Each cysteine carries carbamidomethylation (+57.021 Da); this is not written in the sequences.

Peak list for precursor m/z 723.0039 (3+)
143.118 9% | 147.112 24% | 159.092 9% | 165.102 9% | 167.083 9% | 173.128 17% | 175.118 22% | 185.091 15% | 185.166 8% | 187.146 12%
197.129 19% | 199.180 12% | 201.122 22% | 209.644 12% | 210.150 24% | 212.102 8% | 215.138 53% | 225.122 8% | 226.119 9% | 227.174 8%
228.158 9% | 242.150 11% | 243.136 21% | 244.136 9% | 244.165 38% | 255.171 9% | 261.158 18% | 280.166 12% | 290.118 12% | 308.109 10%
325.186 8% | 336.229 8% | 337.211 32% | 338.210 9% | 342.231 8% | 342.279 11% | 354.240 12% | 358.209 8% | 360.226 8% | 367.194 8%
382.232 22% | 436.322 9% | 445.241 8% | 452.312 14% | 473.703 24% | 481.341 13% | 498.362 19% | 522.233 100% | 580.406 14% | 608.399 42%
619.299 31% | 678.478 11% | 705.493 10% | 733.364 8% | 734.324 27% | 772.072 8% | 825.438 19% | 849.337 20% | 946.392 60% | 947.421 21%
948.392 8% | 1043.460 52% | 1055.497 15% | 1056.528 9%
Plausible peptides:
* LSPSIFFCATPPDDGNLCR	90%
Chemical formula: C94H143N25O30S2; Calculated monoisotopic mass: 2165.9874 Da; Intensity explained: 36%; Cleavages seen: 7 of 18; Protein's organism: Homo sapiens; Termini: one end was not made by the enzyme
Annotated peaks: 173.128 -> a2; 175.118 -> y1; 201.122 -> b2; 280.166 -> b3-H2O; 367.194 -> b4-H2O; 445.241 -> internal-PSIF; 473.703 -> y8++; 522.233 -> y9++; 619.299 -> y5; 734.324 -> y6; 849.337 -> y7; 946.392 -> y8; 1043.460 -> y9

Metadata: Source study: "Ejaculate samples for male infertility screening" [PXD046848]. The sample derives from Homo sapiens. Experimental condition: material: spermatozoa; clinical group: healthy normozoospermic fertile. Digested with trypsin. Source instrument: Q Exactive HF.